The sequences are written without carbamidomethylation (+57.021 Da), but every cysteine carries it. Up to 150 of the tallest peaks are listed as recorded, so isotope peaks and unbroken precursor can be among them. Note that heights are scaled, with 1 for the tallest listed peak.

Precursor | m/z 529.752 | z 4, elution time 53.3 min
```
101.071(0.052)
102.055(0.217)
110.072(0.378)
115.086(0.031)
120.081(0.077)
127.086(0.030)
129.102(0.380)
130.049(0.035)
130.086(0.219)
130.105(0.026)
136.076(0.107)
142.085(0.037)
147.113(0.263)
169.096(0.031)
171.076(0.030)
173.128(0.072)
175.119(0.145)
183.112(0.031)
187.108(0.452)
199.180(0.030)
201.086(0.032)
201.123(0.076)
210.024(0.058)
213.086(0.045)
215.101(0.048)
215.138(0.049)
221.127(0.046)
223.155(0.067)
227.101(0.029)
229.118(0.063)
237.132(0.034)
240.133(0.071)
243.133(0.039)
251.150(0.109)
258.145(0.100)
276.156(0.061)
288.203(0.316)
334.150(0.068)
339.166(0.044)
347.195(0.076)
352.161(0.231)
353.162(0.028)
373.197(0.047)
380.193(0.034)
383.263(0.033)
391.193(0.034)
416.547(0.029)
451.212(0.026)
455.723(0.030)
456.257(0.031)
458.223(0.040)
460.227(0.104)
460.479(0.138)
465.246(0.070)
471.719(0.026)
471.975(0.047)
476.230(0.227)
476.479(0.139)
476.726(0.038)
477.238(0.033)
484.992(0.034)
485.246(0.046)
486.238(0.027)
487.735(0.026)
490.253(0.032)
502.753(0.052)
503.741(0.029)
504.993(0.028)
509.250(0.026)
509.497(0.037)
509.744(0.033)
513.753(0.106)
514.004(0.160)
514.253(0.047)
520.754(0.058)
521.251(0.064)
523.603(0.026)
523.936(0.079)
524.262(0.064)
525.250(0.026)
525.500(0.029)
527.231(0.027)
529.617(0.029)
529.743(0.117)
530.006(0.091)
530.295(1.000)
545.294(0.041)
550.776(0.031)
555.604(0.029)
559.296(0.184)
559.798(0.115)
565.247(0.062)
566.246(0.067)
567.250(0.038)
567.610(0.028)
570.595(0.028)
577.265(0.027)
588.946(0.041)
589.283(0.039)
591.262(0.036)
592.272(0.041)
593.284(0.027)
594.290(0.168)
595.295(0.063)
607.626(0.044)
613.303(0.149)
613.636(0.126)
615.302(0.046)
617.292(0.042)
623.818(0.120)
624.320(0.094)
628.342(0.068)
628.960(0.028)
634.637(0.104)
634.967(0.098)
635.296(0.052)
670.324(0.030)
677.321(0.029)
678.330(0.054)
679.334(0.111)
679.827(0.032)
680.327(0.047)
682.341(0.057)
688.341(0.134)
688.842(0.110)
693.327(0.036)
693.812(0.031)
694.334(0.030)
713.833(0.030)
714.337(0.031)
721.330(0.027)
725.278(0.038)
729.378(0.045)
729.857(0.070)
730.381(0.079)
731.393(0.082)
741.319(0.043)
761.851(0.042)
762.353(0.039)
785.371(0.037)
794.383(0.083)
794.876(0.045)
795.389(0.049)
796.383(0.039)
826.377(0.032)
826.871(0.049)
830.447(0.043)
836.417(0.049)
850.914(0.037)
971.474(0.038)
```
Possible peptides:
1. DVHLEM[Oxidation]EEIRKEDEAEK [very strong]
Mods: oxidation on M6
Share of listed intensity explained: 50%
Bond coverage: 13 of 16
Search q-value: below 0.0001
From protein: Solute carrier family 2, facilitated glucose transporter member 5 (Slc2a5, Q9WV38)
Location: 241-257
Organism: Mus musculus
What each peak is:
  187.108 a2
  129.102 y1-H2O
  110.072 H immonium
  147.113 y1
  352.161 b3
  476.230 y4
  130.086 y1-NH3
  102.055 E immonium
  559.296 y9^2+
  594.290 b5
  514.004 p-CH4SO^4+ 13C
  688.341 y11^2+
  623.818 y10^2+
  559.798 y9^2+ 13C
  679.334 y11-H2O^2+
  688.842 y11^2+ 13C
  251.150 internal HL
  513.753 p-CH4SO^4+
  634.637 y15^3+
  258.145 y2-H2O
  634.967 y15^3+ 13C
  624.320 y10^2+ 13C
  794.383 y13-CH4SO^2+
  347.195 y3
  465.246 b4
  729.857 y12-CH4SO^2+
  334.150 b3-H2O
  223.155 internal HL-CO
  595.295 b5 13C
  276.156 y2
  502.753 y8^2+
  635.296 y15^3+ 13C2
  215.138 internal LE-CO
  826.871 y13^2+ 13C
  215.101 b2
  680.327 y11-NH3^2+ 13C
  514.253 p-CH4SO^4+ 13C2
  373.197 y9^3+
  615.302 y10-NH3^2+
  741.319 b6
  761.851 y12^2+
  588.946 y14^3+
  458.223 y4-H2O
  243.133 internal LE
  762.353 y12^2+ 13C
  589.283 y14^3+ 13C
  591.262 y5
  380.193 internal HLE
  477.238 y4 13C
  201.086 internal EA
  679.827 y11-NH3^2+
  826.377 y13^2+
  550.776 y9-NH3^2+
  525.500 p-NH3^4+
  677.321 b6-CH4SO
  353.162 b3 13C
  527.231 internal HLEM[Oxidation]
  130.105 y1-H2O 13C
  509.250 b12^3+
  525.250 p-H2O^4+

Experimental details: Species: Mus musculus. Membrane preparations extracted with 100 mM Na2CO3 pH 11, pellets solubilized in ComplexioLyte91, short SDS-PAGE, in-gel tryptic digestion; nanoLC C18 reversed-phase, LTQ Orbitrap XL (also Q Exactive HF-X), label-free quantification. The sample: genotype: wild type; material: intestine; extract: integral membrane fraction (carbonate-extracted); time: adult. The digest was prepared with trypsin.